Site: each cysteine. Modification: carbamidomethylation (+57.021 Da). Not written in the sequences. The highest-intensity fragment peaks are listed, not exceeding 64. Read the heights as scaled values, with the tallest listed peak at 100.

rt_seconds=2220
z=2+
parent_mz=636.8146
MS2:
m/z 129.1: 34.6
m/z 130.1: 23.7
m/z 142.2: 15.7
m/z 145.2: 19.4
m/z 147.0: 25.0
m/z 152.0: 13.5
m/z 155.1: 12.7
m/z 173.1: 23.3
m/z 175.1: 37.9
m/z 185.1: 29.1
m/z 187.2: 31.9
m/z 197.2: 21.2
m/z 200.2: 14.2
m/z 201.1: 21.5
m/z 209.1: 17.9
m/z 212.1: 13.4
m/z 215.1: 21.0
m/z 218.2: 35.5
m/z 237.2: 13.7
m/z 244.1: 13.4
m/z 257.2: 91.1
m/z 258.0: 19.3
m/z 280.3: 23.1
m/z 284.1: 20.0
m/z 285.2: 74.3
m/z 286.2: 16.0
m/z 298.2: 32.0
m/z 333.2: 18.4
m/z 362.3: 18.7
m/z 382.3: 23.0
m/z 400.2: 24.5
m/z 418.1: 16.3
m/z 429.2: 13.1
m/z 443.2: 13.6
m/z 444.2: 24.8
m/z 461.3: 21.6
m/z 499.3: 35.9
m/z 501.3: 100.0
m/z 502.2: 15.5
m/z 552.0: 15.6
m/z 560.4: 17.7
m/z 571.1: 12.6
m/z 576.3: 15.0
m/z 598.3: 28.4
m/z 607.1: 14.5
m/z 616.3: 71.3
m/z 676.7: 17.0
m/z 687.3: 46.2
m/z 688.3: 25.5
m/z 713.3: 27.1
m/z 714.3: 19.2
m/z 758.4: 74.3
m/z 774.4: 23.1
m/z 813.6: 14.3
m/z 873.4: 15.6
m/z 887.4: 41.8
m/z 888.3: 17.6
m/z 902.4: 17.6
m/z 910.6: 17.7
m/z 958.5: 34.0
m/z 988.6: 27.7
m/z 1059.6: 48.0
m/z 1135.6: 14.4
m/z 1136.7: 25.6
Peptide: HFDVVDVQDAK (confident)
Modifications: none; Share of listed intensity explained: 32%; Bond coverage: 10 of 10; Measured neutral mass: 1271.615 Da
Annotation: 147.0 y1; 218.2 y2; 333.2 y3; 461.3 y4; 560.4 y5; 774.4 y7; 873.4 y8; 988.6 y9; 1135.6 y10; 285.2 b2; 400.2 b3; 499.3 b4; 598.3 b5; 713.3 b6; 129.1 y1-H2O; 200.2 y2-H2O; 444.2 y4-NH3; 257.2 a2

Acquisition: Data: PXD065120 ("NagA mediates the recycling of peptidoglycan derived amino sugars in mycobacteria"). The biological material was derived from Mycolicibacterium smegmatis. Conditions of this sample: material: whole cells; medium: Middlebrook 7H9; time: mid-exponential phase (OD600 0.8); genotype: nagA deletion mutant. Digestion: trypsin. The spectra were recorded on Orbitrap Fusion. Fragments were measured at unit resolution, so match them within 0.5 m/z.